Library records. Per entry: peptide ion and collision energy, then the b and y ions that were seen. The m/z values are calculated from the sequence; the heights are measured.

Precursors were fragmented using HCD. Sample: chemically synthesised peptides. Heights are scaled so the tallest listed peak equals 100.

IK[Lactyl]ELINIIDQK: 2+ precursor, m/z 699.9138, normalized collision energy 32
147.1128 / 100 [y1]
314.2074 / 96 [b2]
1085.6201 / 77 [y9]
443.2500 / 49 [b3]
275.1714 / 39 [y2]
956.5775 / 35 [y8]
730.4094 / 35 [y6]
390.1983 / 31 [y3]
503.2824 / 29 [y4]
843.4935 / 23 [y7]
422.2504 / 17 [y7^2]
556.3341 / 10 [b4]
783.4611 / 8 [b6]
616.3665 / 8 [y5]
1285.7362 / 8 [y10]
669.4182 / 6 [b5]
643.3718 / 5 [y10^2]
335.2127 / 3 [b5^2]
1009.6292 / 2 [b8]
392.2342 / 2 [b6^2]

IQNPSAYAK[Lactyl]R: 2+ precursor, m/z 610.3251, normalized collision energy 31
242.1499 / 100 [b2]
864.4574 / 73 [y7]
978.5003 / 65 [y8]
611.3148 / 32 [b6]
175.1190 / 23 [y1]
432.7323 / 14 [y7^2]
609.3355 / 13 [y4]
767.4046 / 13 [y6]
356.1928 / 13 [b3]
680.3726 / 11 [y5]
446.2722 / 7 [y3]
1106.5588 / 5 [y9]
489.7538 / 2 [y8^2]
1045.5312 / 1 [b9]
553.7831 / 1 [y9^2]
453.2456 / 1 [b4]

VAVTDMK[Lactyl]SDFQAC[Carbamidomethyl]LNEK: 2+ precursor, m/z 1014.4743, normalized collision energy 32
171.1128 / 100 [b2]
147.1128 / 98 [y1]
390.1983 / 67 [y3]
270.1812 / 64 [b3]
503.2824 / 45 [y4]
371.2289 / 42 [b4]
276.1554 / 30 [y2]
617.2963 / 20 [b6]
486.2558 / 19 [b5]
663.3130 / 10 [y5]
904.4445 / 4 [b8]
819.8787 / 2 [b14^2]
862.4088 / 2 [y7]
734.3502 / 1 [y6]

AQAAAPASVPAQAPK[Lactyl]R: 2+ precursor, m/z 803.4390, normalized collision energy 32
1193.6637 / 100 [y11]
839.4734 / 92 [y7]
175.1190 / 82 [y1]
342.1772 / 46 [b4]
271.1401 / 40 [b3]
200.1030 / 30 [b2]
413.2143 / 21 [b5]
1264.7008 / 19 [y12]
668.3362 / 10 [b8]
543.3250 / 10 [y4]
1025.5739 / 8 [y9]
703.8912 / 7 [y14^2]
472.2878 / 5 [y3]
742.4206 / 4 [y6]
375.2350 / 3 [y2]
1096.6110 / 3 [y10]
1335.7379 / 2 [y13]
671.3835 / 1 [y5]

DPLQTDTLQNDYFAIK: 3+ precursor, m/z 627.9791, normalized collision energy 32
147.1128 / 100 [y1]
771.3519 / 51 [b7]
870.4356 / 38 [y7]
555.2773 / 36 [b5]
454.2296 / 35 [b4]
260.1969 / 29 [y2]
213.0870 / 27 [b2]
884.4360 / 25 [b8]
641.3657 / 24 [y5]
331.2340 / 22 [y3]
478.3024 / 20 [y4]
556.2928 / 19 [y9^2]
326.1711 / 17 [b3]
670.3043 / 16 [b6]
756.3926 / 15 [y6]
998.4942 / 11 [y8]
1012.4946 / 7 [b9]
499.7507 / 3 [y8^2]
321.1865 / 2 [y5^2]
1212.6259 / 2 [y10]
1327.6528 / 1 [y11]
1111.5782 / 1 [y9]
1241.5645 / 1 [b11]

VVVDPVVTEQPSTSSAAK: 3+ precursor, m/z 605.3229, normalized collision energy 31
748.3835 / 100 [y8]
199.1441 / 70 [b2]
374.6954 / 61 [y8^2]
147.1128 / 43 [y1]
510.2922 / 43 [b5]
1106.5323 / 39 [y11]
708.4291 / 29 [b7]
609.3607 / 25 [b6]
651.3308 / 19 [y7]
876.4421 / 18 [y9]
463.2511 / 17 [y5]
413.2395 / 15 [b4]
564.2988 / 14 [y6]
701.3646 / 12 [y14^2]
1005.4847 / 11 [y10]
808.4123 / 9 [y16^2]
603.3041 / 9 [y12^2]
218.1499 / 8 [y2]
1205.6008 / 7 [y12]
298.2125 / 4 [b3]
809.4767 / 3 [b8]
1304.6692 / 2 [y13]

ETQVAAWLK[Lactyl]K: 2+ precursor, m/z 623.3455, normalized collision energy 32
788.4665 / 100 [y6]
347.2289 / 54 [y2]
717.4294 / 52 [y5]
147.1128 / 45 [y1]
460.3130 / 43 [y3]
646.3923 / 32 [y4]
887.5349 / 30 [y7]
359.1561 / 28 [b3]
231.0975 / 13 [b2]
600.2988 / 10 [b6]
1015.5935 / 6 [y8]
508.3004 / 5 [y8^2]
1099.5782 / 4 [b9]
394.7369 / 2 [y6^2]
359.2183 / 1 [y5^2]
786.3781 / 1 [b7]
899.4622 / 1 [b8]

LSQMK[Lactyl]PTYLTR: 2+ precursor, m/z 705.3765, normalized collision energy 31
750.4145 / 100 [y6]
175.1190 / 28 [y1]
950.5306 / 24 [y7]
329.1819 / 22 [b3]
1081.5710 / 21 [y8]
201.1234 / 18 [b2]
276.1666 / 10 [y2]
460.2224 / 8 [b4]
1209.6296 / 8 [y9]
389.2507 / 7 [y3]
567.7968 / 4 [b9^2]
757.3913 / 4 [b6]
653.3617 / 3 [y5]
375.7109 / 3 [y6^2]
660.3385 / 3 [b5]
475.7689 / 2 [y7^2]
552.3140 / 1 [y4]
605.3184 / 1 [y9^2]

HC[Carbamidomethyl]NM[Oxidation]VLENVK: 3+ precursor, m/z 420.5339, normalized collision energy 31
450.6888 / 100 [b7^2]
602.3508 / 51 [y5]
489.2667 / 34 [y4]
147.1128 / 21 [y1]
360.2242 / 10 [y3]
246.1812 / 7 [y2]
701.4192 / 6 [y6]
301.6790 / 4 [y5^2]
561.7678 / 2 [y9^2]
507.7102 / 1 [b8^2]
412.1398 / 1 [b3]
206.5735 / 1 [b3^2]

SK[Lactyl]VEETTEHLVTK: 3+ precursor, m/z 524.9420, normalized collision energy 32
288.1554 / 100 [b2]
147.1128 / 95 [y1]
643.3353 / 58 [y11^2]
248.1605 / 40 [y2]
387.2238 / 29 [b3]
516.2664 / 28 [b4]
414.2347 / 26 [y7^2]
593.8011 / 25 [y10^2]
1057.5524 / 24 [y9]
597.3719 / 18 [y5]
726.4145 / 18 [y6]
299.1896 / 17 [y5^2]
827.4622 / 17 [y7]
1186.5950 / 15 [y10]
460.3130 / 12 [y4]
529.2798 / 10 [y9^2]
347.2289 / 9 [y3]
928.5098 / 9 [y8]
464.7585 / 8 [y8^2]
743.3934 / 8 [y12^2]
847.4044 / 4 [b7]
976.4470 / 4 [b8]
557.2566 / 3 [b9^2]
746.3567 / 2 [b6]
613.7986 / 1 [b10^2]

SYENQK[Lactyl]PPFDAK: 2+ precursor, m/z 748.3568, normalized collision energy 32
674.3508 / 100 [y6]
147.1128 / 18 [y1]
577.2980 / 13 [y5]
218.1499 / 11 [y2]
251.1026 / 10 [b2]
380.1452 / 9 [b3]
874.4669 / 9 [y7]
333.1768 / 6 [y3]
1116.5684 / 6 [y9]
622.2467 / 5 [b5]
822.3628 / 4 [b6]
480.2453 / 3 [y4]
494.1881 / 2 [b4]
582.2720 / 2 [b9^2]
1002.5255 / 1 [y8]
1016.4683 / 1 [b8]
919.4156 / 1 [b7]
1278.5637 / 1 [b10]